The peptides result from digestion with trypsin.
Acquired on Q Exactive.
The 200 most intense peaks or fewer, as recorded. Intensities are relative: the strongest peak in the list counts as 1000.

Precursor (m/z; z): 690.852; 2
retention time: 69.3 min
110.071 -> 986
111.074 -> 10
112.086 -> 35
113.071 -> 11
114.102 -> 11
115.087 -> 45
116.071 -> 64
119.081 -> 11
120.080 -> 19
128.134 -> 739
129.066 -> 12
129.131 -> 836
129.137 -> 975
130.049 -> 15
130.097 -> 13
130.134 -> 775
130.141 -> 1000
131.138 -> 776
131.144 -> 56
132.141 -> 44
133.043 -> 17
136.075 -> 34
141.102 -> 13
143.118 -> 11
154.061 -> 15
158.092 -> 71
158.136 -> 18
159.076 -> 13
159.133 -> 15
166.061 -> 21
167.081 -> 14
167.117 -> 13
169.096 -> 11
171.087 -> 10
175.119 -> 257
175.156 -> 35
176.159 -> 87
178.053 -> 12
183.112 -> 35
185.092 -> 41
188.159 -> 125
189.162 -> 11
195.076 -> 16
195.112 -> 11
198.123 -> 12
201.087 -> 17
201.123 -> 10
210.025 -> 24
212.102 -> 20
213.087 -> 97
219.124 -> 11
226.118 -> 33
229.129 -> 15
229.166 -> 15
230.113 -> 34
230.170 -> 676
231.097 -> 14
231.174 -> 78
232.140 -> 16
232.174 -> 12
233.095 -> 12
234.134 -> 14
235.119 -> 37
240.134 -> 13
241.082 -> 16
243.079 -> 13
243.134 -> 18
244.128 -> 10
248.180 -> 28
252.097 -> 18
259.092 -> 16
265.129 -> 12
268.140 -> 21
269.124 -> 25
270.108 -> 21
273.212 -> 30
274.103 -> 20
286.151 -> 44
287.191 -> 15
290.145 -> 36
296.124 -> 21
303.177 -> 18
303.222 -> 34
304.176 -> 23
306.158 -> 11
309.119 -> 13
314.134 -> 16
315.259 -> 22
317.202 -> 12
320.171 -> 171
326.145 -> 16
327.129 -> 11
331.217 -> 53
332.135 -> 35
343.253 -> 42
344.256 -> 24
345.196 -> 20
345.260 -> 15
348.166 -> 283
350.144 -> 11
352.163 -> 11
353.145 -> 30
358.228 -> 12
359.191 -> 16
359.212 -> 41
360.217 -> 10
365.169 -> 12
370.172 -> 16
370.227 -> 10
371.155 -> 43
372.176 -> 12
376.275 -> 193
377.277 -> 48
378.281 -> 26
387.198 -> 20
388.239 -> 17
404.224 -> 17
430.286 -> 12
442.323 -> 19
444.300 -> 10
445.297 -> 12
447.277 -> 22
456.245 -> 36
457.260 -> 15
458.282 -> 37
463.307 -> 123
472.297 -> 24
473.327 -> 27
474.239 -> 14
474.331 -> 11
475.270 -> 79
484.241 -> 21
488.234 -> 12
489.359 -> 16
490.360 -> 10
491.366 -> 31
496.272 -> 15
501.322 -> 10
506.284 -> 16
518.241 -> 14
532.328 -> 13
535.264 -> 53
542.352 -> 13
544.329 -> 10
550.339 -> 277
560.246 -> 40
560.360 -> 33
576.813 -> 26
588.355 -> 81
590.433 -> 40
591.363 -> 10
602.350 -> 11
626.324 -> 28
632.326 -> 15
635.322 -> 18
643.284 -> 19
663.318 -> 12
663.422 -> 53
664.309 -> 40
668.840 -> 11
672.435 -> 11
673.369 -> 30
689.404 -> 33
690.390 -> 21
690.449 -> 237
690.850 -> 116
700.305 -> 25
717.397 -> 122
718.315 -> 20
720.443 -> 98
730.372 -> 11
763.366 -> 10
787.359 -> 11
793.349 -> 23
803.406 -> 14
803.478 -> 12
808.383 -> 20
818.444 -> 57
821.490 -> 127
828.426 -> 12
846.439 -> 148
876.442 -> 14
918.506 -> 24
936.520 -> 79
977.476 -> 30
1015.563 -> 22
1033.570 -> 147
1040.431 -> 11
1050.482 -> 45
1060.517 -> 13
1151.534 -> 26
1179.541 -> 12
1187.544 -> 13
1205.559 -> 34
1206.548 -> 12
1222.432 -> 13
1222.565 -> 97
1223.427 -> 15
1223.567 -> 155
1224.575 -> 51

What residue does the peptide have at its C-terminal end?
Arginine (R).

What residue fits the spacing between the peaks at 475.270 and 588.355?
Observed 113.085, residue mass 113.084, matched to leucine or isoleucine (L/I).

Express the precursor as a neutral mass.
From (m/z − 1.00728) × 2 we get 1379.689 Da.

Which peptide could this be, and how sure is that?
1. [+229.1629]-TGSLEEMTQR (prob. 99%)

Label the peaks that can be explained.
112.09 imm R-NH3
128.13 reporter
129.13 reporter
129.14 reporter
130.13 reporter
130.14 reporter
131.14 reporter
131.14 reporter
132.14 reporter isotope
158.09 y1-NH3
175.12 y1
230.17 intact tag
231.17 intact tag isotope
232.17 intact tag 2nd isotope
286.15 y2-NH3
303.18 y2
303.22 a1
331.22 b1
370.23 b2-H2O
387.20 y3-NH3
388.24 b2
404.22 y3
447.28 a3
457.26 b3-H2O
475.27 b3
488.23 y8-H2O 2+
518.24 y4-NH3
535.26 y4
560.36 a4
588.36 b4
664.31 y5
689.40 a5
690.85 prec 2+
717.40 b5
793.35 y6
818.44 a6
828.43 b6-H2O
846.44 b6
977.48 b7
1050.48 y9
1060.52 b8-H2O

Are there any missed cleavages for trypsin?
It has none.